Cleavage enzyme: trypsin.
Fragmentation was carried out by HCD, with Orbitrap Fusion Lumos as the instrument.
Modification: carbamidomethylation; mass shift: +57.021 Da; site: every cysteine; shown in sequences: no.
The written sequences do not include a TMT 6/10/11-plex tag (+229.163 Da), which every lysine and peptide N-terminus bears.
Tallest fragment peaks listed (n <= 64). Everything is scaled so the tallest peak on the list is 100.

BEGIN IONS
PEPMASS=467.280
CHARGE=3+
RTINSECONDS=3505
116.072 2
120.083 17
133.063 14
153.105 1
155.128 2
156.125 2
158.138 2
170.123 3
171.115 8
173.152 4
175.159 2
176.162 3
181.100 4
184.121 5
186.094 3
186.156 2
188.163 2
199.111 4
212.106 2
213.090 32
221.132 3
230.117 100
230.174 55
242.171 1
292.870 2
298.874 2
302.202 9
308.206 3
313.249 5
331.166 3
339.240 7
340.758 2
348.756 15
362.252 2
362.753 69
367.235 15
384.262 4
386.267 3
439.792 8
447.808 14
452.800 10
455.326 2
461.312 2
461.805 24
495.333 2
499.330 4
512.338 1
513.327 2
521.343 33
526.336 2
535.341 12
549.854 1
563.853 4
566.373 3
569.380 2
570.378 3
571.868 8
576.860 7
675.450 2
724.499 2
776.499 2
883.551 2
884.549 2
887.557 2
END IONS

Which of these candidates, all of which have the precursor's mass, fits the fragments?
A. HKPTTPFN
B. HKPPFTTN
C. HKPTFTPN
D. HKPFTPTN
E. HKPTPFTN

Best fit: C

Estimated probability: 0.98
What each peak is:
120.083 → imm F
133.063 → y1
171.115 → internal PT-CO
181.100 → internal PT-H2O
184.121 → b1++
199.111 → internal PT
212.106 → y2-H2O
213.090 → y2-NH3
230.117 → y2
230.174 → cleaved tag
331.166 → y3
339.240 → a1
362.753 → b2++
367.235 → b1
452.800 → b4-H2O++
455.326 → internal KP
461.805 → b4++
526.336 → b5-H2O++
535.341 → b5++
576.860 → b6-H2O++
724.499 → b2